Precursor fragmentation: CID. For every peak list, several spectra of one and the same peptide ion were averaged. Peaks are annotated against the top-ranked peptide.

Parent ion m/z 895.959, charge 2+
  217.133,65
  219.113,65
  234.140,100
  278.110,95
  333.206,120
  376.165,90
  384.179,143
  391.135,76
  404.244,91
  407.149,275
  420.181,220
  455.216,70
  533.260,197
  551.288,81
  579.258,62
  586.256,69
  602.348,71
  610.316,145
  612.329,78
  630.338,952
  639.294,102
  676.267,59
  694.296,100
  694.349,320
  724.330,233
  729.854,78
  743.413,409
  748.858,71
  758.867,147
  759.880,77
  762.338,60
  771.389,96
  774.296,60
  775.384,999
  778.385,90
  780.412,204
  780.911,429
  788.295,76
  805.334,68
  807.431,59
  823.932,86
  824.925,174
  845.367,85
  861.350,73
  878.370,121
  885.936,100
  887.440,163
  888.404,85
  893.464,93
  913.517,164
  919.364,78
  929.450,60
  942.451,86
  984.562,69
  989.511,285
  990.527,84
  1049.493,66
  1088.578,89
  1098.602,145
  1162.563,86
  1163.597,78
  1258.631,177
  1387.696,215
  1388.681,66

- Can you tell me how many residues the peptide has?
  The peptide has 17 residues.

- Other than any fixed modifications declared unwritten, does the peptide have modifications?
  Yes, it carries carbamidomethylation on C6.

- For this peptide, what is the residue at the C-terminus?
  That is lysine (K).

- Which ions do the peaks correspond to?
  234.140 → y2
333.206 → y3
404.244 → y4
630.338 → y6
743.413 → y7
913.517 → y9
984.562 → y10
1098.602 → y11
420.181 → b4
533.260 → b5
878.370 → b8
1258.631 → b12
612.329 → y6-H2O
676.267 → b6-NH3
861.350 → b8-NH3
887.440 → precursor-NH3^2

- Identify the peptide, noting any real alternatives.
    SFANIC(+57.02)NAGILPEAVSK - 99%

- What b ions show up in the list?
  b4, b5, b8 and b12.

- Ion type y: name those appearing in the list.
  y2, y3, y4, y6, y7, y9, y10 and y11.

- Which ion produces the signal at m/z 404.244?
  m/z 404.244 is due to y4, that is, the last 4 residues (AVSK), charge 1+.